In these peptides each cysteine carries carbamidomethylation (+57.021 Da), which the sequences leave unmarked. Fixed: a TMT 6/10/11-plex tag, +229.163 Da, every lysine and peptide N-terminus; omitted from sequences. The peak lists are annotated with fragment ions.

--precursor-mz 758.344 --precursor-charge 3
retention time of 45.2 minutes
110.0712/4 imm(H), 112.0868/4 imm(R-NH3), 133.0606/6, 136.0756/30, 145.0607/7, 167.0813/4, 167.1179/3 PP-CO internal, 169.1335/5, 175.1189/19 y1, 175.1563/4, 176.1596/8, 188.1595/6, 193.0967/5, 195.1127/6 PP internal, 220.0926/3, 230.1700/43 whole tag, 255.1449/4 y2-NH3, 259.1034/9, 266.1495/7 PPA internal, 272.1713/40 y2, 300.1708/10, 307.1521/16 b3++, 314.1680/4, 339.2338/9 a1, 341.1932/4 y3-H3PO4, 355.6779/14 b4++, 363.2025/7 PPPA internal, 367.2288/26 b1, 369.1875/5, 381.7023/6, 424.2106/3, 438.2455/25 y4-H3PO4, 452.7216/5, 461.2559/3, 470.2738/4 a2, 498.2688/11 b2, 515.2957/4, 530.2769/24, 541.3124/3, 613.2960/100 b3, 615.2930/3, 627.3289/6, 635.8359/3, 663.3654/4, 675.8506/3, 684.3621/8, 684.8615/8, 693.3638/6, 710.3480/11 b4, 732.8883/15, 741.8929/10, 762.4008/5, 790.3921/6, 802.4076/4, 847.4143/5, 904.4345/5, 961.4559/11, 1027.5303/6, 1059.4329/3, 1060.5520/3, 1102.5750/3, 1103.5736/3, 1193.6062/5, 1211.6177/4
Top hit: HMDPPPAPVQDRS[Phospho]PS[Phospho]PR
How sure: 99%
Molecular formula: C88[13C]4H148N27[15N]O33P2S
Theoretical neutral mass: 2272.0064 Da
Bonds covered: 6 of 16
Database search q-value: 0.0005
Measured neutral mass: 2272.010 Da
Residues whose order the peaks leave open: P5-S15

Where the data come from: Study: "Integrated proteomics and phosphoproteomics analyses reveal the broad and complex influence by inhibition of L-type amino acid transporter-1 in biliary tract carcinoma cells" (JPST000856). Derived from Homo sapiens. Sample conditions: strain: KKU-213; material: biliary tract cancer cells; extract: IMAC phosphopeptide enrichment. Digestion was done with trypsin. Spectra from Q Exactive.